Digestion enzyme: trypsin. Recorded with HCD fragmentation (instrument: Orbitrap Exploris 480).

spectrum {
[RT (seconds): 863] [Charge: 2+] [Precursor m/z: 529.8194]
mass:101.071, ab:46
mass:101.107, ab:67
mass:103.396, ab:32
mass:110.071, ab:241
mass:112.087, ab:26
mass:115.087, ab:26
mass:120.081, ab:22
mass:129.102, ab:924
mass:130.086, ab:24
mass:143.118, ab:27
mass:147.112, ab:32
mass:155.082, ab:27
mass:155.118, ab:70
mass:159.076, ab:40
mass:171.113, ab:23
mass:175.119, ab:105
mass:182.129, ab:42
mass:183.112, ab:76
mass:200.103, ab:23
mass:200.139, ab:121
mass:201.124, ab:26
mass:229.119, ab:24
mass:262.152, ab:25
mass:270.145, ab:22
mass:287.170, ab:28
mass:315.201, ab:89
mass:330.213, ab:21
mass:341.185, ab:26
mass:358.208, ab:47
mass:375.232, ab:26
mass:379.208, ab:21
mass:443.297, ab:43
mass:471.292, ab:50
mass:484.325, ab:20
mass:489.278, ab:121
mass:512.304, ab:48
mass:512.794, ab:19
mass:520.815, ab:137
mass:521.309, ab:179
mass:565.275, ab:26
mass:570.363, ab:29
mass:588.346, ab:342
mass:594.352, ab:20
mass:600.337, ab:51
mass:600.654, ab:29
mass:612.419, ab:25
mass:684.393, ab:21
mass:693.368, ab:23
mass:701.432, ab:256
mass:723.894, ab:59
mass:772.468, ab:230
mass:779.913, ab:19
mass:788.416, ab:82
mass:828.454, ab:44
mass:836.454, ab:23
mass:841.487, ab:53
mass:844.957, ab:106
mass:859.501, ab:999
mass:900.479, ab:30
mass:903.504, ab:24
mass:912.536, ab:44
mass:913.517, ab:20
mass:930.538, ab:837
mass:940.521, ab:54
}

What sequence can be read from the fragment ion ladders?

The precursor m/z of 529.8194 at charge 2+ translates to a neutral mass of 1057.624 Da.

Stepping through the y ions from the C-terminus, beginning from water plus a proton (19.018):
y1 175.119: +156.101 = R
y2 262.152: +87.033 = S
y3 375.232: +113.080 = L/I
y4 489.278: +114.046 = N
y5 588.346: +99.068 = V
y6 701.432: +113.086 = L/I
y7 772.468: +71.036 = A
y8 859.501: +87.033 = S
y9 930.538: +71.037 = A
Remaining mass between the last y ion and MH+: 128.09 = K

b ions: N-terminus first, starting mass one proton (1.007):
b2 200.139: +199.132 = maybe A + K; order not shown
b3 287.170: +87.031 = S
b4 358.208: +71.038 = A
b5 471.292: +113.084 = L/I
b6 570.363: +99.071 = V

Assigned peptide KASAIVNLSR, theoretical mass 1057.624 Da. The ladders do not distinguish L from I.

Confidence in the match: 99%
Fragment annotation:
a(1)	101.107
imm. R-NH3	112.087
internal AS	159.076
y(1)	175.119
b(2)-H2O	182.129
b(2)-NH3	183.112
b(2)	200.139
internal LS	201.124
y(2)	262.152
b(3)-NH3	270.145
b(3)	287.170
a(4)	330.213
b(4)-NH3	341.185
b(4)	358.208
y(3)	375.232
a(5)	443.297
b(5)	471.292
y(4)	489.278
prec-H2O 2+	520.815
prec-NH3 2+	521.309
b(6)	570.363
y(5)	588.346
y(6)	701.432
y(7)	772.468
y(8)-H2O	841.487
y(8)	859.501
y(9)-H2O	912.536
y(9)-NH3	913.517
y(9)	930.538